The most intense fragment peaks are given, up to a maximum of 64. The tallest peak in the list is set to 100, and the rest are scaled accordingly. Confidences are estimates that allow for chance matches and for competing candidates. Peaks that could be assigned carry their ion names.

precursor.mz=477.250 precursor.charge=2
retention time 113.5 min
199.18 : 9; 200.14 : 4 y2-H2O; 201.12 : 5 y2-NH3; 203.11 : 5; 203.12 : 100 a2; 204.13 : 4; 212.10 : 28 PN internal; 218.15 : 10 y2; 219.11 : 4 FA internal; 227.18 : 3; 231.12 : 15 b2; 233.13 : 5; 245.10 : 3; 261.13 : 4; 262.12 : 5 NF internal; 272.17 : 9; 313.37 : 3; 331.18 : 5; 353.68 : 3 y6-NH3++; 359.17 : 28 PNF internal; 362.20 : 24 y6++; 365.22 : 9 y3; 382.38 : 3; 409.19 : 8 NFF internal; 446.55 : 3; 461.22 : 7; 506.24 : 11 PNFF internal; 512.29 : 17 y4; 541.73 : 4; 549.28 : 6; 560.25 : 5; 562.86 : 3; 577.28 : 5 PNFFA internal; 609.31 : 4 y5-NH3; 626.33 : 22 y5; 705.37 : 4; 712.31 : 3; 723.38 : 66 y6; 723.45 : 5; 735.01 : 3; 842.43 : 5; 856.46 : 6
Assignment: MVPNFFAK
Confidence: firm
Formula: C46H68N10O10S; Monoisotopic mass: 952.4841 Da; Matched intensity: 78%

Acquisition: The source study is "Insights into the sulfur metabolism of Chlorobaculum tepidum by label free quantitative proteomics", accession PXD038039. The sample was obtained from Chlorobaculum tepidum TLS. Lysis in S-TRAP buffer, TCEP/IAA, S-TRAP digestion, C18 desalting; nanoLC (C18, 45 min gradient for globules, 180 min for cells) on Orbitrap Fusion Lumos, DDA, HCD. The sample: material: whole cell lysate; time: 40 hours post incubation. Peptides were produced with trypsin as the protease. Fragmentation = HCD.